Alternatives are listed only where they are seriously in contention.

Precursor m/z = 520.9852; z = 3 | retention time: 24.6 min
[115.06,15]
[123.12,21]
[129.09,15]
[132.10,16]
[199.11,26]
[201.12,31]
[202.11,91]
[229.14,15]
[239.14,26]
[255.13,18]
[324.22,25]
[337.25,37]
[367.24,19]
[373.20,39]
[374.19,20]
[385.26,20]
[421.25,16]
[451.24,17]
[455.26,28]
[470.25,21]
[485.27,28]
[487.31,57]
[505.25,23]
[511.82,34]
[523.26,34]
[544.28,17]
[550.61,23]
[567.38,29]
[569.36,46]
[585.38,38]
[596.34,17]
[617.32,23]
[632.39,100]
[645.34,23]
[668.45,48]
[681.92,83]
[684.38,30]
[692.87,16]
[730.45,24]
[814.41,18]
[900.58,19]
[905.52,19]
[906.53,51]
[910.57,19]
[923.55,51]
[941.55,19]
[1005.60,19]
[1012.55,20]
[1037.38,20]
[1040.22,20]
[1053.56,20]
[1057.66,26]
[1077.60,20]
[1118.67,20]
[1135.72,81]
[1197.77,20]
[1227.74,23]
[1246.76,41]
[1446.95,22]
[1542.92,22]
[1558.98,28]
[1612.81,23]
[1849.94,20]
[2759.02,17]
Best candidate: TPVQLVALIRHGTR [99%]
Formula: C69H121N23O18
Error: +5.0 ppm
Bond coverage: 7 of 13
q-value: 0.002
Observed mass: 1559.934 Da
Residues whose order the peaks leave open: A7-R10, H11-R14
Peak annotations: b2 199.11, y4 470.25, y13 3+ 487.31, y9 2+ 511.82, y11 2+ 632.39, y12 2+ 681.92, y13 2+ 730.45, y8-NH3 906.53, y8 923.55, y9-NH3 1005.60, y10-NH3 1118.67, y10 1135.72, y11-NH3 1246.76

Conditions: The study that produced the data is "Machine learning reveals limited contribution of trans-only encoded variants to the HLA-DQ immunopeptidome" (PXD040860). Sampled organism(s): Homo sapiens. The sample: run type: fraction series; strain: IHW09043; material: HLA-homozygous B lymphoblastoid cells; medium: RPMI with 15% fetal bovine serum and sodium pyruvate; extract: HLA-DQ-bound peptides (SPVL3 antibody affinity eluate); fraction: RP-HPLC fraction 23. The experiment did not involve protease digestion of the sample. MS used: TripleTOF 5600.